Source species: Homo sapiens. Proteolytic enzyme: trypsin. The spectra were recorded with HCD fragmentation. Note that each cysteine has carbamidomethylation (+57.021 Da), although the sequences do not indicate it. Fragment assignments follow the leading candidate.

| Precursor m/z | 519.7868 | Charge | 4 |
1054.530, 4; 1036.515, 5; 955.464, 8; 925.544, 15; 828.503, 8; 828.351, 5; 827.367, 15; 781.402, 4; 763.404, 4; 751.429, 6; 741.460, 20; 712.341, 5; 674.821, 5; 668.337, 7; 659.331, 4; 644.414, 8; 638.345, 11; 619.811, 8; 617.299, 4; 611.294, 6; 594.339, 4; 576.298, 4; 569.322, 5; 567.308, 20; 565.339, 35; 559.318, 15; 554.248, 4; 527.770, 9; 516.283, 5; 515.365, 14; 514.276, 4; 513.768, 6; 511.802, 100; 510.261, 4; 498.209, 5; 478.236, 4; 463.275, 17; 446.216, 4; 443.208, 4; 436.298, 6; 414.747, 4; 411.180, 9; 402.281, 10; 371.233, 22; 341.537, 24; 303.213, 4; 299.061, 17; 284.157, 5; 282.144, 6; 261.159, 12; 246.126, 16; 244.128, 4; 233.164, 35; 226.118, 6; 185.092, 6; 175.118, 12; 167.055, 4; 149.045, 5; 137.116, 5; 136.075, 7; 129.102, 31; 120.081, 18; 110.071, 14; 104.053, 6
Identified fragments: 175.118 (y1 +R), 303.213 (y2 +K), 402.281 (y3 +V), 515.365 (y4 +L), 644.414 (y5 +E), 741.460 (y6 +P), 371.233 (y6 2+), 414.747 (y7 2+ +S), 925.544 (y8 +P), 463.275 (y8 2+), 511.802 (y9 2+ +P), 341.537 (y9 3+), 411.180 (b3 +CLH), 498.209 (b4 +S), 611.294 (b5 +L), 712.341 (b6 +T), 827.367 (b7 +D), 955.464 (b8 +K), 478.236 (b8 2+), 1054.530 (b9 +V), 527.770 (b9 2+), 576.298 (b10 2+ +P), 668.337 (b12 2+ +PS), 1036.515 (b9-H2O), 659.331 (b12-H2O 2+), 246.126 (a2), 185.092 (internal PS), 244.128 (internal DK), 282.144 (internal PPS), 110.071 (imm H)
Potential peptides: {"CLHSLTDKVPPSPELVKR": "99%"}
Modifications: only the fixed ones | Share of listed intensity explained: 54% | Protein: Symplekin (SYMPK, Q92797) | Taxon: Homo sapiens | Order taken from the database: C1-H3